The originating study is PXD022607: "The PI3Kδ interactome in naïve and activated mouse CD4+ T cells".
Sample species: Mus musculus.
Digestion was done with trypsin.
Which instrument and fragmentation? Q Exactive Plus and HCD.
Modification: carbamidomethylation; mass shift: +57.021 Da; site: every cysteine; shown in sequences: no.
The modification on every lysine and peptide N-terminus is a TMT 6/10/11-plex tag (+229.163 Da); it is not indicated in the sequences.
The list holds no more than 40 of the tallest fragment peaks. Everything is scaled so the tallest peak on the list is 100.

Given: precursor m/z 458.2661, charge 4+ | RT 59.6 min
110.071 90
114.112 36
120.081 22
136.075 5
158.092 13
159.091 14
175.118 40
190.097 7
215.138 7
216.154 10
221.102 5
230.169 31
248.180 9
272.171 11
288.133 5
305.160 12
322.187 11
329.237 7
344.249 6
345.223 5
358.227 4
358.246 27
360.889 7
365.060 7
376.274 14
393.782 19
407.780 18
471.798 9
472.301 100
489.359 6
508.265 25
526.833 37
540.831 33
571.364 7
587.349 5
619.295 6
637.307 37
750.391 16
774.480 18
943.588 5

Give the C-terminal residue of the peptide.
Arginine (R)

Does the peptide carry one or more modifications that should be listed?
No reportable modification.

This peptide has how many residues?
10 residues long.

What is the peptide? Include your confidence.
QKVEHIEWFR
Estimated confidence: almost certain

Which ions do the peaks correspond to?
110.071 is immonium H, 120.081 is immonium F, 158.092 is y(1)-17, 159.091 is immonium W, 175.118 is y(1), 230.169 is whole tag, 305.160 is y(2)-17, 322.187 is y(2), 358.227 is b(1), 358.246 is b(2)(2+), 360.889 is b(5)(3+), 407.780 is b(3)(2+), 472.301 is b(4)(2+), 508.265 is y(3), 540.831 is b(5)(2+), 619.295 is y(4)-18, 637.307 is y(4), 750.391 is y(5), 943.588 is b(4)

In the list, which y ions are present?
y1, y2, y3, y4 and y5.

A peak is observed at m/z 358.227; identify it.
You are looking at b(1) at m/z 358.227, which corresponds to the first residue (Q), charge 1+.

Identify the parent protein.
Small ribosomal subunit protein mS31 (Mrps31, Q61733), residues 357 to 366.

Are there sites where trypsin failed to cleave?
It contains 1, located after K2.